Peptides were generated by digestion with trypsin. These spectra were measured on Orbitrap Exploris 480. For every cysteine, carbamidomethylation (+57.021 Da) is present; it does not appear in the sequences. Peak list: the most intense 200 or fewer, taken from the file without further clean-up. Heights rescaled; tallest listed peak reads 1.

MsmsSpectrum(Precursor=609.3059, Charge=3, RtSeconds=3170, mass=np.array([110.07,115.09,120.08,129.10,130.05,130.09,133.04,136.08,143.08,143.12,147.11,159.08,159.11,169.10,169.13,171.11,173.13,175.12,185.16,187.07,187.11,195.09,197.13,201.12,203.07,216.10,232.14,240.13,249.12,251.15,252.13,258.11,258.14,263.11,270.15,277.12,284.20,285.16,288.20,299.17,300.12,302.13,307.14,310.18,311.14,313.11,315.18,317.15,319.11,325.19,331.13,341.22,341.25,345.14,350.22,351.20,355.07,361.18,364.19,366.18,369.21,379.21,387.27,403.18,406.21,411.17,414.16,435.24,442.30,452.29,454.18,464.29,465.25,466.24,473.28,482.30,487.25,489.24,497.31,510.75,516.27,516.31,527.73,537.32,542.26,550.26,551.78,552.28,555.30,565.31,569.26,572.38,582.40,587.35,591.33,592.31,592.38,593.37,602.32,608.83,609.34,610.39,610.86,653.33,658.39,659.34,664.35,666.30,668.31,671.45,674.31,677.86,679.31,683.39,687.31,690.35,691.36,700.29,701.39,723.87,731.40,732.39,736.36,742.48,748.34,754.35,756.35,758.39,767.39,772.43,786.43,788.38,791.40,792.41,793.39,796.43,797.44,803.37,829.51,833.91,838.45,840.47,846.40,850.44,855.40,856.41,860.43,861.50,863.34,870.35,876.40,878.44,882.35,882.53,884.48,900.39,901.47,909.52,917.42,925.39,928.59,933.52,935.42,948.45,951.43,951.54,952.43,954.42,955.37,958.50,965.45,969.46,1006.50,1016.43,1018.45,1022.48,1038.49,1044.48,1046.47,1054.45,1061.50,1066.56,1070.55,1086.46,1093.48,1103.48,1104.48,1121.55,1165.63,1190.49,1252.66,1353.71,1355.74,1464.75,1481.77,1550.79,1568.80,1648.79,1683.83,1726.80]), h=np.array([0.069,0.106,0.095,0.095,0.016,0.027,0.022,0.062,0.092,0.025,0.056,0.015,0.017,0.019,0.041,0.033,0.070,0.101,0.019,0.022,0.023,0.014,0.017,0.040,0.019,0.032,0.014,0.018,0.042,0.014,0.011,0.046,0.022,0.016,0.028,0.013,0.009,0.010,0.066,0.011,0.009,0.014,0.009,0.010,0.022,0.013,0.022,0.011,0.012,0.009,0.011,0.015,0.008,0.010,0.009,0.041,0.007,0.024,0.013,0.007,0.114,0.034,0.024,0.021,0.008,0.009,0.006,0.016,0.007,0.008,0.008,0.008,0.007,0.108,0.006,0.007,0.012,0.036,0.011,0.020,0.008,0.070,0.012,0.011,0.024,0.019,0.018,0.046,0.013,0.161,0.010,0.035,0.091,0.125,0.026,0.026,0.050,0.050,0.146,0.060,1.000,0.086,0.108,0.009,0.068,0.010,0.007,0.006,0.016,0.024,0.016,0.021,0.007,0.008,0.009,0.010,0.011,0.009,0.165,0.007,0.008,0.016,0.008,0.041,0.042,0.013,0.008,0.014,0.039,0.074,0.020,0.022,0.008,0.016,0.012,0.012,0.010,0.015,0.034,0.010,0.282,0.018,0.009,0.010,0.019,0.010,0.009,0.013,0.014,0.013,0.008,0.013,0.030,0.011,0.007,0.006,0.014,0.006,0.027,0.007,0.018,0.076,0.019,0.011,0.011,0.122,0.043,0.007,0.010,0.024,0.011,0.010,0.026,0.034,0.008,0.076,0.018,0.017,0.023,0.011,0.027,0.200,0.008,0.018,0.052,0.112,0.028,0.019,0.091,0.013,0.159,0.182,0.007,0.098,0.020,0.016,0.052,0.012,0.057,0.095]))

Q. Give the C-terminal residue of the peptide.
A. R, that is, arginine.

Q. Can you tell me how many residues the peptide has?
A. Length: 17 residues.

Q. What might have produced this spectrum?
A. AADSQTSVDIHVLQGER
Probability: 99%
Lower-ranked matches: none in contention

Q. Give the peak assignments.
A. 175.12 y(1), 361.18 y(3), 489.24 y(4), 602.32 y(5), 701.39 y(6), 351.20 y(6)²⁺, 838.45 y(7), 951.54 y(8), 1066.56 y(9), 1165.63 y(10), 1252.66 y(11), 1353.71 y(12), 1481.77 y(13), 1568.80 y(14), 1683.83 y(15), 143.08 b(2), 258.11 b(3), 345.14 b(4), 683.39 y(6)-H2O, 1464.75 y(13)-NH3, 732.39 y(13)-H2O²⁺, 1550.79 y(14)-H2O, 833.91 y(15)-NH3²⁺, 115.09 a(2), 317.15 a(4), 159.08 internal AD-CO, 159.11 internal SV-CO, 169.10 internal SV-H2O, 187.07 internal AD, 187.11 internal SV, 203.07 internal DS, 216.10 internal SQ, 251.15 internal IH, 299.17 internal LQG, 302.13 internal SVD, 313.11 internal DSQ-H2O, 331.13 internal DSQ, 341.22 internal VLQ, 350.22 internal IHV, 366.18 internal DIH, 403.18 internal TSVD, 110.07 immonium H

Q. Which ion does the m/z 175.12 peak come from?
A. That's y(1) at m/z 175.12, in other words the last residue (R), charge 1+.

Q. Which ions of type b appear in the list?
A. b2, b3 and b4.

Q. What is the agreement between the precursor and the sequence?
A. Theoretical m/z = 609.3061, thus error = -0.4 ppm.

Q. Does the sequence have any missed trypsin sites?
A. No, none.